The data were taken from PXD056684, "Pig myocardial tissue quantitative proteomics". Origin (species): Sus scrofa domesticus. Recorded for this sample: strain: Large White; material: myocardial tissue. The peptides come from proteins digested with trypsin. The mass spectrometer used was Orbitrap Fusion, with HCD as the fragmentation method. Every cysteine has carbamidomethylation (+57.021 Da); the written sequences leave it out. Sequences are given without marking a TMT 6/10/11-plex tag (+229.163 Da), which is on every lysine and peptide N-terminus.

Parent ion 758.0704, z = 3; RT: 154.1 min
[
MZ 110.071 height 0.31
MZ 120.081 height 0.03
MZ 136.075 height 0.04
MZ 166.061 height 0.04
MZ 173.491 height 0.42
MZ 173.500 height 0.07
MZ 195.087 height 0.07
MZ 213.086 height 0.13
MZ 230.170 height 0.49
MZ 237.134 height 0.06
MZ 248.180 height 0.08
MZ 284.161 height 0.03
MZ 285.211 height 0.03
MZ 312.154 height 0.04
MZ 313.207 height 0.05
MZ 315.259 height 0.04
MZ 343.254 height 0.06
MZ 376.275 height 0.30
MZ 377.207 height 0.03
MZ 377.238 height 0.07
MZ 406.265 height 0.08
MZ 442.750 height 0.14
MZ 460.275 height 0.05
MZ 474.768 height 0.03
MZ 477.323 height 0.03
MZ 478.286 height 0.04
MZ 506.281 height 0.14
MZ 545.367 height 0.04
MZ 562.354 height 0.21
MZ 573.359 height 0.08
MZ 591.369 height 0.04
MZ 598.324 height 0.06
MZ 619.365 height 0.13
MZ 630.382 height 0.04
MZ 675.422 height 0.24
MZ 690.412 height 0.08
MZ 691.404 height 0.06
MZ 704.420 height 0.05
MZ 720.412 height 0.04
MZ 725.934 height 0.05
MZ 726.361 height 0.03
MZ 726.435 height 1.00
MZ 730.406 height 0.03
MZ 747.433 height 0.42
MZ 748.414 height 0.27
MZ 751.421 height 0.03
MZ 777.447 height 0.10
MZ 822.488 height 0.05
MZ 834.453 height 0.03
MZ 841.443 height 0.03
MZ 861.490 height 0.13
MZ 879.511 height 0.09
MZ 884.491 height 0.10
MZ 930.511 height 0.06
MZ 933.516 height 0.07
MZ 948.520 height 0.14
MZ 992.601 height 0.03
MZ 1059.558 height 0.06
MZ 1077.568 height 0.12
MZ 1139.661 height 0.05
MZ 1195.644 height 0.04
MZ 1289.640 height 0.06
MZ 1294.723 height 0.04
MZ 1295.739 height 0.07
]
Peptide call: FEIELSEPDVHGQWK
Probability: 99%
Alternative assignments: none
Intensity explained: 49%
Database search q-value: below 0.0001
Observed mass: 2271.189 Da
Identified fragments: 230.17: whole tag, 747.43: y4, 110.07: immonium H, 376.28: y1, 562.35: y2, 948.52: b6, 442.75: y5^2+, 506.28: b2, 213.09: int(PD), 619.37: b3, 861.49: b5, 1077.57: b7, 884.49: y5, 690.41: y3, 195.09: int(HG), 377.24: b1, 598.32: y8^2+, 237.13: int(VH), 1059.56: b7-H2O, 930.51: b6-H2O, 1289.64: b9, 312.15: int(PDV), 478.29: a2, 591.37: a3, 1195.64: y8, 120.08: immonium F
Likely also present: M[+15.9949]FLGFPTTK (2+), giving 477.32: y2, 675.42: y4, 822.49: y5, 841.44: b5, 879.51: y6, 992.60: y7, 1139.66: y8